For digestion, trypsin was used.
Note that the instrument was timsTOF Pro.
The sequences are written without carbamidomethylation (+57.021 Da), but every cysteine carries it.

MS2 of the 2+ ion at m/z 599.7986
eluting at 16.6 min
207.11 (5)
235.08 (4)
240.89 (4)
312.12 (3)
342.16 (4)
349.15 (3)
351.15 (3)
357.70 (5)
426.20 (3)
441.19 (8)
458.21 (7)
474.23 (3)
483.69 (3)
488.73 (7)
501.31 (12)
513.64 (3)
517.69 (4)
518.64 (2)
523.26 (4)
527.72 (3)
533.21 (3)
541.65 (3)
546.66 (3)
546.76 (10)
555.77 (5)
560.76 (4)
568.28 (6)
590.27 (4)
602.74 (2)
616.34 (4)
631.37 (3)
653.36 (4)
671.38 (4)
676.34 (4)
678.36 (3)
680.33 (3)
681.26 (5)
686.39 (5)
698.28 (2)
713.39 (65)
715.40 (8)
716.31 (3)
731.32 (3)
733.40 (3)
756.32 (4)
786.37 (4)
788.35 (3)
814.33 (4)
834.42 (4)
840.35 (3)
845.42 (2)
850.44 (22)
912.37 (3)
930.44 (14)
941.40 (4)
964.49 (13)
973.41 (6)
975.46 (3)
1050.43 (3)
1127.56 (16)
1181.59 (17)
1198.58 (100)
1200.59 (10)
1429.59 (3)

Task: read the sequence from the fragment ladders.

The precursor at m/z 599.7986, charge 2+, has a neutral mass of 1197.583 Da.

y ladder as read from the C-terminus, with water plus a proton (19.018) as the base:
y? 501.31: +482.29 = an open gap
y? 616.34: +115.03 = D
y? 713.39: +97.05 = P
y? 850.44: +137.05 = H
y? 964.49: +114.05 = N
y? 1127.56: +163.07 = Y
Remaining mass between the last y ion and MH+: 71.03 = A

b series from the N-terminal end, starting value H+ (1.007):
b? 349.15: +348.14 = an open gap
b? 698.28: +349.13 = a gap that could be W + Y
The last b ion falls 482.30 short of MH+ minus water, which corresponds to an open gap

From these steps alone: AYNHPD[gap 482.29].

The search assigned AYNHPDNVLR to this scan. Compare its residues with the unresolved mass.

482.29 = NVLR (calculated 482.297)
Calculated mass 1197.589 Da; observed 1197.583 Da.

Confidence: 0.99
What each peak is: 501.31 is y4; 616.34 is y5; 713.39 is y6; 850.44 is y7; 964.49 is y8; 1127.56 is y9; 349.15 is b3; 698.28 is b6; 555.77 is y9-NH3++; 681.26 is b6-NH3; 207.11 is a2